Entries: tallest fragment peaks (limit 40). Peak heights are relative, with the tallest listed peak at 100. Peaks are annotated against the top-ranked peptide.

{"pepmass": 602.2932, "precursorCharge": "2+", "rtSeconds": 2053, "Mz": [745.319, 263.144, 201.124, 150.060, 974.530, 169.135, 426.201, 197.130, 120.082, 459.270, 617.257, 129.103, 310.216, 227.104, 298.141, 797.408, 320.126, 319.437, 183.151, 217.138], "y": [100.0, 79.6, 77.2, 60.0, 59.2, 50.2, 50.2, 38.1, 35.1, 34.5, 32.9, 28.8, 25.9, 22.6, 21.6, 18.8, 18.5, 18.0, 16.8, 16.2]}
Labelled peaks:
120.08 imm(F)
150.06 y1
169.14 internal PV-CO
197.13 internal PV
227.10 internal PE
263.14 y2
298.14 internal PEA
310.22 internal PVL
320.13 b3
426.20 internal PEAQ
459.27 y4
617.26 b6
745.32 b7
Peptide candidates:
1. FGDPEAQPVLM 0.99
Precursor mass error: +6.4 ppm; Bonds covered: 5 of 10; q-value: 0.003; Observed mass: 1202.572 Da; Cleavage: one end was not made by the enzyme

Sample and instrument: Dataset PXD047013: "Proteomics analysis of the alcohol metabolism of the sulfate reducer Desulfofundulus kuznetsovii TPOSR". Sample species: Desulfofundulus sp. TPOSR. Protein cleavage by trypsin. Acquisition details: instrument Orbitrap Exploris 480, fragmentation HCD.